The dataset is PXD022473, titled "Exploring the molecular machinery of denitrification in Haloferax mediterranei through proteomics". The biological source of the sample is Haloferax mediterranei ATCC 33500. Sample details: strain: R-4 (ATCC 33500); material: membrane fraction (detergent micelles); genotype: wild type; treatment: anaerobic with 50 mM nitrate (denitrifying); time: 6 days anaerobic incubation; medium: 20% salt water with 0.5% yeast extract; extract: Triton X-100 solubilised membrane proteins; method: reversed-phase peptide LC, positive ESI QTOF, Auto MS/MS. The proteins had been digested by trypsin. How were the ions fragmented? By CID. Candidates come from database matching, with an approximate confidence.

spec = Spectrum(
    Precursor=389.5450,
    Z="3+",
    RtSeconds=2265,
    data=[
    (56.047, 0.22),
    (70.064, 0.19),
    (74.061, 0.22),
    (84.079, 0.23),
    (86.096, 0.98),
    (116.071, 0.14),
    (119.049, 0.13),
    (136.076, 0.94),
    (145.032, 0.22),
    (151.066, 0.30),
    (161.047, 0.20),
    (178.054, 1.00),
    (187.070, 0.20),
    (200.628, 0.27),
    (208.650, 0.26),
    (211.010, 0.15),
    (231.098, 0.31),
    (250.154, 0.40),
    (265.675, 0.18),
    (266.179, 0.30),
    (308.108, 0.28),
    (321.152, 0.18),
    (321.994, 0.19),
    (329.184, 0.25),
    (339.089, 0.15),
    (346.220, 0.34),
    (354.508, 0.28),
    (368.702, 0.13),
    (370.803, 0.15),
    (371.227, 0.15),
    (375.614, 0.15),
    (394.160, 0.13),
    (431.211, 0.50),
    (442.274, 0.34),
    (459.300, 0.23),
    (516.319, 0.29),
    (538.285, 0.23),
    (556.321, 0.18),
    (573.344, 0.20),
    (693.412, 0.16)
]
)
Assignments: imm L/I (86.096) | imm Y (136.076) | y4-NH3 2+ (250.154) | y2 (346.220) | y6 2+ (368.702) | int TEY (394.160) | b4 (431.211) | y3-NH3 (442.274) | y3 (459.300) | y4 (516.319) | y5-NH3 (556.321) | y5 (573.344)
Candidates:
1. LSTEYGGLK(carb)R (high, 90%)
Modifications: carbamylation on K9 | Elemental formula: C50H83N15O17 | Precursor mass error: +3.5 ppm | Share of listed intensity explained: 41% | Species: Haloferax mediterranei | Measured neutral mass: 1165.613 Da | Order not fixed by the main ion series: L1-E4, K9-R10